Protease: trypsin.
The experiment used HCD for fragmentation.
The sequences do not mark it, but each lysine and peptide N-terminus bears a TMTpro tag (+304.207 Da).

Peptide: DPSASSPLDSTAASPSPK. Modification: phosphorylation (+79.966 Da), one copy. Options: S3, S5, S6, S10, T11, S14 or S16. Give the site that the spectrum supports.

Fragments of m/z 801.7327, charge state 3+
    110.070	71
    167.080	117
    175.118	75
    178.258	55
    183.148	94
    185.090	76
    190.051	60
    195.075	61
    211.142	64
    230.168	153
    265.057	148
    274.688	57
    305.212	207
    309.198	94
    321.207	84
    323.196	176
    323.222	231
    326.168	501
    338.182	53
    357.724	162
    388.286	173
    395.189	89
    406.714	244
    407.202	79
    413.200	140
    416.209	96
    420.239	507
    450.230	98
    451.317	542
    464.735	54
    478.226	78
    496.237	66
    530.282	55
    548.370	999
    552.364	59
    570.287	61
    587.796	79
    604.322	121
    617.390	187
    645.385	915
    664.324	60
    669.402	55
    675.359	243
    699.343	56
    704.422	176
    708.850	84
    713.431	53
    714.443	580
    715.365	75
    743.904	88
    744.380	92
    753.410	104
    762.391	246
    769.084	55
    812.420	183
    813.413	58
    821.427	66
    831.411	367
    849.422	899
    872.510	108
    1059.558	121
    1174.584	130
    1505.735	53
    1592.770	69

It is S16, and not S14, that fits y4++ at 406.714, y3 at 715.365 and y4 at 812.420. With the modification on S16 there is a fit to y4++ at 406.714, y5++ at 450.230 and y4 at 812.420; with it on T11 there is not. For y4++ at 406.714, y5++ at 450.230 and y4 at 812.420, S16 gives a match and placement on S10 gives none. The site is S16: DPSASSPLDSTAASPS(+79.97)PK.

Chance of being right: 99%
Interpreted peaks: int PS-H2O (167.08), int PL-CO (183.15), int PS (185.09), int PL (211.14), int PS(+79.97) (265.06), y2++ (274.69), intact tag (305.21), y3-H3PO4++ (309.20), int PLD (326.17), y4-H3PO4++ (357.72), y4++ (406.71), int SPLD (413.20), b1 (420.24), y5++ (450.23), y1 (451.32), y2 (548.37), b3 (604.32), y3-H3PO4 (617.39), b4 (675.36), y4-H3PO4 (714.44), y3 (715.37), b5-H2O (744.38), b5 (762.39), y4 (812.42), a6 (821.43), b6-H2O (831.41), b6 (849.42), y6-H3PO4 (872.51), b8 (1059.56), b9 (1174.58)